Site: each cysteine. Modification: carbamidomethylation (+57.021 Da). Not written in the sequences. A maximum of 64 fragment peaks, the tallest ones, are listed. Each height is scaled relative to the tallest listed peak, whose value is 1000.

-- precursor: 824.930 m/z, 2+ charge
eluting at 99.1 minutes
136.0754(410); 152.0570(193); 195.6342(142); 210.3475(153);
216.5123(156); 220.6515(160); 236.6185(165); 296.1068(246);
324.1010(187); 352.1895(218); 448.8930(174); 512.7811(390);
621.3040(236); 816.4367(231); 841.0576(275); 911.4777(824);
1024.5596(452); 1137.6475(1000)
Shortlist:
#1 AARQAGLGGEIICYVA (confidence 0.90)
Modified residues: only the fixed ones; Formula: C71H117N21O22S; Monoisotopic mass: 1647.8403 Da; Intensity explained: 66%; From protein: Small ribosomal subunit protein uS8 (rpsH, P0A7X0); Location: 115-130; Protein's organism: Salmonella typhimurium; Order taken from the database: A1-E10, Y14-A16
Peaks accounted for: y3 352.1895; b10 911.4777; b11 1024.5596; b11^2 512.7811; b12 1137.6475; int(CY-28) 296.1068; int(CY) 324.1010; immonium Y 136.0754

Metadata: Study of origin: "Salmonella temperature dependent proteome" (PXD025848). Sample species: Salmonella enterica subsp. enterica serovar Typhimurium str. 14028S. Cleaved with trypsin. Tandem mass spectra were obtained on Q Exactive.